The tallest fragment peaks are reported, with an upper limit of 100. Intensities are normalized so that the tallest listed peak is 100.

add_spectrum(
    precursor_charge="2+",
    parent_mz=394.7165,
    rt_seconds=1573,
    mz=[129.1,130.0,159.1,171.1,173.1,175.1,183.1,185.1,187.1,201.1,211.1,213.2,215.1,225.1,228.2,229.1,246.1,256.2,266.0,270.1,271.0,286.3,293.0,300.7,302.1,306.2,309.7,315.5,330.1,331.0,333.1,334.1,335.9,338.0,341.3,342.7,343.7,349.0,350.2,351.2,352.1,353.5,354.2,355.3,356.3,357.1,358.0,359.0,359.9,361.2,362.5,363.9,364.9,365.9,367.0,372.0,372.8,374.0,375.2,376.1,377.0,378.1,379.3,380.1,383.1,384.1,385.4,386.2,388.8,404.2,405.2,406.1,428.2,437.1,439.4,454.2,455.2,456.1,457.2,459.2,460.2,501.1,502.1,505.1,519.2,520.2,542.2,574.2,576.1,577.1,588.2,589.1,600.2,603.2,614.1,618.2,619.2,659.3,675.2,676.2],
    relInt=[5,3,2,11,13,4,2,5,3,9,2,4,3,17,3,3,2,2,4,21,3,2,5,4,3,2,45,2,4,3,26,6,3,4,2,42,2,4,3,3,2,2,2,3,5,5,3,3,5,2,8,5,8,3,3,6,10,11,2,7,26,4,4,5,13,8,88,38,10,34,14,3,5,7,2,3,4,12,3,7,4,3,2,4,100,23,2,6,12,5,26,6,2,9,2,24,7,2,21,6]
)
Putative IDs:
#1 LGVN[Deamidated]AGTR 0.90
Elemental formula: C32H57N11O12
Mass error: -0.5 ppm
Share of listed intensity explained: 45%
Backbone bonds with an ion: 5 of 7
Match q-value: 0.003
Observed mass: 787.418 Da
Order taken from the database: G6-R8
Fragment ions: 333.1 = y3 | 404.2 = y4 | 519.2 = y5 | 618.2 = y6 | 309.7 = y6++ | 675.2 = y7 | 171.1 = b2 | 270.1 = b3 | 456.1 = b5 | 501.1 = y5-H2O | 385.4 = p-H2O++ | 457.2 = b5 13C | 520.2 = y5 13C | 619.2 = y6 13C | 676.2 = y7 13C

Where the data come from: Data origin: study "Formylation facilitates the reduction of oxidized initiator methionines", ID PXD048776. Organism of origin: Escherichia coli. The sample: method: C18 nanoLC, Orbitrap Fusion Lumos, positive mode, DDA CID. Digest: trypsin. The fragmentation method was CID. Fragment masses are of low resolution, good to about 0.5 m/z.